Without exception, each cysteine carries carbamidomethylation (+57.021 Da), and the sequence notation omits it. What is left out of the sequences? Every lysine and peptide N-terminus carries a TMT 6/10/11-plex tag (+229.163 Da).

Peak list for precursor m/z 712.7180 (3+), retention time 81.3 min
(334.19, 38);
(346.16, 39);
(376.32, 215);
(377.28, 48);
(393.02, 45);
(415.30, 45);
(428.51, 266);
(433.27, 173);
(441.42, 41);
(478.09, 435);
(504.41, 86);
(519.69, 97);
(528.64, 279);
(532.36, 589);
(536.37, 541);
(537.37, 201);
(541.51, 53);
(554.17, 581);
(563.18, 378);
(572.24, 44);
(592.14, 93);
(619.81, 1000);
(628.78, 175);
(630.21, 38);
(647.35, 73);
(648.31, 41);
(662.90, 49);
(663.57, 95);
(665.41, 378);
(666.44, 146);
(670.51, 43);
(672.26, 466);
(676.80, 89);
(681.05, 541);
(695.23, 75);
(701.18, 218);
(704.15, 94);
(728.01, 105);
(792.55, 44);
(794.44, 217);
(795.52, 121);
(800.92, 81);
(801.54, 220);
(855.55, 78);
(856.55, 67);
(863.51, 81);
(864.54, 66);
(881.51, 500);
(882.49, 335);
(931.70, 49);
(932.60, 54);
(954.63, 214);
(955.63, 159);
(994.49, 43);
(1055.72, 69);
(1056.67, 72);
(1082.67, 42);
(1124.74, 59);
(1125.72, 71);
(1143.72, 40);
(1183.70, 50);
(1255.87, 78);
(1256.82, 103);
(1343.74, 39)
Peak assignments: 376.32 = y1 +K, 536.37 = y2 +C, 665.41 = y3 +E, 794.44 = y4 +E, 881.51 = y5 +S, 441.42 = y5 2+, 994.49 = y6 +L, 541.51 = y7 2+ +S, 592.14 = y8 2+ +T, 676.80 = y10 2+ +AV, 670.51 = b4, 855.55 = b6 +NA, 428.51 = b6 2+, 954.63 = b7 +V, 478.09 = b7 2+, 1055.72 = b8 +T, 528.64 = b8 2+, 1255.87 = b10 +SL, 628.78 = b10 2+, 672.26 = b11 2+ +S, 800.92 = b13 2+ +EE, 647.35 = y3-H2O, 863.51 = y5-H2O, 532.36 = y7-H2O 2+, 1124.74 = b9-H2O, 1125.72 = b9-NH3, 563.18 = b9-H2O 2+, 662.90 = b11-H2O 2+, 377.28 = y1 13C, 537.37 = y2 13C, 648.31 = y3-H2O 13C, 666.44 = y3 13C, 795.52 = y4 13C, 882.49 = y5 13C, 955.63 = b7 13C
Proposed peptide: LAQQNAVTSLSEECK 0.99
Modified residues: only the fixed ones | Molecular formula: C84[13C]8H156N22[15N]2O31S | Calculated monoisotopic mass: 2135.1298 Da | Mass error: +1.1 ppm | From protein: Protein-tyrosine kinase 2-beta (PTK2B, Q14289) | Position in protein: 959-973 | Taxon: Homo sapiens | Order not fixed by the main ion series: L1-Q4

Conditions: Taxon: Homo sapiens. Conditions of this sample: run type: fraction series; strain: Jurkat; material: cells; health: T-cell acute lymphoblastic leukemia cell line; time: 4 hours; tmt channels: vehicle (DMSO) x3, ALV1 1 µM, ALV2 1 µM; fraction: 16. The peptides result from digestion with trypsin. Instrument: Orbitrap Fusion Lumos, CID. Fragments were measured at unit resolution, so match them within 0.5 m/z.